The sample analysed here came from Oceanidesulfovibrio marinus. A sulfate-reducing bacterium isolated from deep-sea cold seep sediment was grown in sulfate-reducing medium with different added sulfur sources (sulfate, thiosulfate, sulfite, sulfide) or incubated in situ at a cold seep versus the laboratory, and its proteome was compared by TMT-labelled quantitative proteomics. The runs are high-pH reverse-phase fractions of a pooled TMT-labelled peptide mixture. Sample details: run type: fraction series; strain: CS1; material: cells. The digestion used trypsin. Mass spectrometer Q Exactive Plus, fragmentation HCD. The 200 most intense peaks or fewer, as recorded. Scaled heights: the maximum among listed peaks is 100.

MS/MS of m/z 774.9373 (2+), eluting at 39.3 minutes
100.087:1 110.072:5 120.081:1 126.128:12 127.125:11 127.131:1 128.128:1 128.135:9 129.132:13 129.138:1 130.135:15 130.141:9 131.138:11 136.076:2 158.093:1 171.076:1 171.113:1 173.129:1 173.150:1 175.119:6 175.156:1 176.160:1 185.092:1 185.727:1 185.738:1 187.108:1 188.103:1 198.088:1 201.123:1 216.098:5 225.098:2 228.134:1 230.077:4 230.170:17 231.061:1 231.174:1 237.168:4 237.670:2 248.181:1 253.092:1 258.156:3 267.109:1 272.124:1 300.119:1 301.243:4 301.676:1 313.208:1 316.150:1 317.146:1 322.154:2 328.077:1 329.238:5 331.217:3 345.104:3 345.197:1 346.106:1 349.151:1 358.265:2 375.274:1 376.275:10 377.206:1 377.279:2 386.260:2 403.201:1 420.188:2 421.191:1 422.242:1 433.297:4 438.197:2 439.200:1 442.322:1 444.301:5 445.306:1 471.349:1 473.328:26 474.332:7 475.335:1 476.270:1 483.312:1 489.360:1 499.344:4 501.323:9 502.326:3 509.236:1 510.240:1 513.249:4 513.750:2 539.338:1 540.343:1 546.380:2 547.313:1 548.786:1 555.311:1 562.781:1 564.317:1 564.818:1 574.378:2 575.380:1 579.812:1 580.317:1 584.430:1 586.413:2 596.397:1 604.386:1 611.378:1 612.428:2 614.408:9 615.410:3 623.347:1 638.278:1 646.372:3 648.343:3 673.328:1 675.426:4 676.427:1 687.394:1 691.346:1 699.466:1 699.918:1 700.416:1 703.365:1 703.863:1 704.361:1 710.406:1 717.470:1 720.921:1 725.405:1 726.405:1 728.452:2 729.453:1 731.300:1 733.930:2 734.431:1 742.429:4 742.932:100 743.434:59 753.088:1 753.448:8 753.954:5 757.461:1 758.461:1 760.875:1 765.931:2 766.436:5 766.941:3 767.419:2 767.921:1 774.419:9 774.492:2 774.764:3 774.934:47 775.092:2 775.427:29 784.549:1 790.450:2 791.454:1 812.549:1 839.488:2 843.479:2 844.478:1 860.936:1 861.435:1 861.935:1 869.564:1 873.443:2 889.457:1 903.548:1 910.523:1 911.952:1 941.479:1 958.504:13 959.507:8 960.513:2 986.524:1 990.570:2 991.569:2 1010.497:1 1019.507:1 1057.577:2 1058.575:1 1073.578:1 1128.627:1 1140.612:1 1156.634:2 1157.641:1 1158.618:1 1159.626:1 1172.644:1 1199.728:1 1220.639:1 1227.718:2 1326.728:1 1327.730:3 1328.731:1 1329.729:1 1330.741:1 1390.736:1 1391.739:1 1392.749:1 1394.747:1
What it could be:
1. (tmt)-VGLISIGTAGEM(ox)R [90%]
Mods: a TMT 6/10/11-plex tag on the N-terminus and oxidation on M12 | Molecular formula: C63[13C]4H118N17[15N]O21S | Theoretical neutral mass: 1547.8544 Da | Error: +3.6 ppm | Explained intensity: 51% | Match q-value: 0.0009 | Taxon: Oceanidesulfovibrio marinus | Stretches of unproven order: T8-E11
Ions assigned:
* 175.119 = y1
* 322.154 = y2
* 1220.639 = y12
* 329.238 = b1
* 386.260 = b2
* 499.344 = b3
* 612.428 = b4
* 699.466 = b5
* 812.549 = b6
* 869.564 = b7
* 1227.718 = b11
* 158.093 = y1-NH3
* 258.156 = y2-CH4SO
* 673.328 = y7-CH4SO
* 873.443 = y9-CH4SO
* 986.524 = y10-CH4SO
* 1156.634 = y12-CH4SO
* 301.243 = a1
* 358.265 = a2
* 471.349 = a3
* 584.430 = a4
* 784.549 = a6
* 742.932 = prec-CH4SO^2+
* 765.931 = prec-H2O^2+
* 774.934 = prec^2+
* 230.170 = cleaved tag
* 126.128 = reporter ion
* 127.125 = reporter ion
* 127.131 = reporter ion
* 128.128 = reporter ion
* 128.135 = reporter ion
* 129.132 = reporter ion
* 129.138 = reporter ion
* 130.135 = reporter ion
* 130.141 = reporter ion
* 131.138 = reporter ion
* 231.174 = cleaved tag 13C
* 743.434 = prec-CH4SO^2+ 13C
* 1157.641 = y12-CH4SO 13C